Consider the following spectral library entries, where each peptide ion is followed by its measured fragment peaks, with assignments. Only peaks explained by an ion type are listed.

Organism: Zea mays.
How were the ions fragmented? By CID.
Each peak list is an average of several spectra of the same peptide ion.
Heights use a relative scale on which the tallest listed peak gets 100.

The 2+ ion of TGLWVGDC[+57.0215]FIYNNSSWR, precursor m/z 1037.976
- 430.235,33 "a4"
- 458.233,66 "b4"
- 529.303,43 "a5"
- 535.250,23 "y4"
- 557.299,100 "b5"
- 614.320,19 "b6"
- 649.298,25 "y5"
- 729.348,27 "b7"
- 763.336,61 "y6"
- 902.389,38 "y14++"
- 926.400,87 "y7"
- 1028.955,23 "prec-H2O++"
- 1029.457,39 "prec-NH3++"
- 1149.534,31 "b10"
- 1186.555,24 "y9"
- 1518.631,30 "y12"
Match confidence: 99%

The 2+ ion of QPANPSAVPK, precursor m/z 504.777
- 158.092,3 "internal AN-CO"
- 186.091,4 "internal AN"
- 209.089,9 "b2-NH3"
- 226.156,14 "y2-H2O"
- 244.168,39 "y2"
- 256.126,2 "internal PSA"
- 299.682,2 "y6++"
- 343.232,3 "y3"
- 394.176,18 "b4-NH3"
- 414.274,2 "y4"
- 495.778,75 "prec-H2O++"
- 501.299,3 "y5"
- 598.363,100 "y6"
- 648.313,30 "b7-H2O"
- 712.396,5 "y7"
- 747.385,66 "b8-H2O"
- 748.379,18 "b8-NH3"
- 783.440,10 "y8"
Match confidence: 99%

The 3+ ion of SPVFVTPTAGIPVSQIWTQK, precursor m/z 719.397
- 284.154,9 "b3"
- 376.214,9 "y3"
- 412.211,10 "internal PVSQ"
- 431.221,12 "b4"
- 502.296,5 "a5"
- 530.288,26 "b5"
- 534.786,8 "y9-H2O++"
- 543.792,64 "y9++"
- 562.289,30 "y4"
- 613.326,18 "b6-H2O"
- 631.336,48 "b6"
- 675.372,17 "y5"
- 711.371,11 "internal PVSQIW"
- 803.429,12 "y6"
- 811.421,14 "b8-H2O"
- 829.435,17 "b8"
- 890.460,59 "y7"
- 900.472,10 "b9"
- 939.480,15 "b10-H2O"
- 957.491,78 "b10"
- 989.529,16 "y8"
- 1052.559,5 "b11-H2O"
- 1070.574,24 "b11"
- 1086.580,100 "y9"
Match confidence: 99%